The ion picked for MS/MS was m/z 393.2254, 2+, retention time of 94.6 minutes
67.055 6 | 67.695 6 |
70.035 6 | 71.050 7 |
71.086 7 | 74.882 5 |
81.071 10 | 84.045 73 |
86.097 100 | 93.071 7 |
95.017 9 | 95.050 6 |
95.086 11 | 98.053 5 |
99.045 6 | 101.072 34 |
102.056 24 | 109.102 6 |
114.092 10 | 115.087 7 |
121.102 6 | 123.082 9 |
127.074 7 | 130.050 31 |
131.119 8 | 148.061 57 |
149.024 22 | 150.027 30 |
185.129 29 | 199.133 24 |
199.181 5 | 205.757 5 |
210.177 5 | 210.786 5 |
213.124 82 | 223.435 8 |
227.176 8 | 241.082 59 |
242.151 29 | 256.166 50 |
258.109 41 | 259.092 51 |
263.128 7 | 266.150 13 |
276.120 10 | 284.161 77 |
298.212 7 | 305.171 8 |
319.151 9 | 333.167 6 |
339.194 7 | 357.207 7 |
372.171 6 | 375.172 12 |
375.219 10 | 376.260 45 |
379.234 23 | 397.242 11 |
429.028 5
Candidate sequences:
1) (+27.99)-IAALLQE, probability 70%
Marked peaks:
imm. E-H2O	84.045
imm. L/I	86.097
imm. Q	101.072
imm. E	102.056
a1	114.092
y1-H2O	130.050
y1	148.061
a2	185.129
internal-LL-CO	199.181
b2	213.124
internal-LL	227.176
internal-LQ	242.151
a3	256.166
y2-H2O	258.109
y2-NH3	259.092
b3-H2O	266.150
y2	276.120
b3	284.161
internal-ALL	298.212
b4-H2O	379.234
b4	397.242

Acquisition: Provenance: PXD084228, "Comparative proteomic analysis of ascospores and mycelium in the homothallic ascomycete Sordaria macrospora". This one is from Sordaria macrospora. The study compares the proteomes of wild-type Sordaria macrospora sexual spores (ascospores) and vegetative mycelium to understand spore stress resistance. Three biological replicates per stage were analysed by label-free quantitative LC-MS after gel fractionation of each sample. Conditions of this sample: genotype: wild type; medium: SWG medium. Peptides were produced with trypsin as the protease. The instrument in this experiment was Q Exactive HF; ions were fragmented by HCD.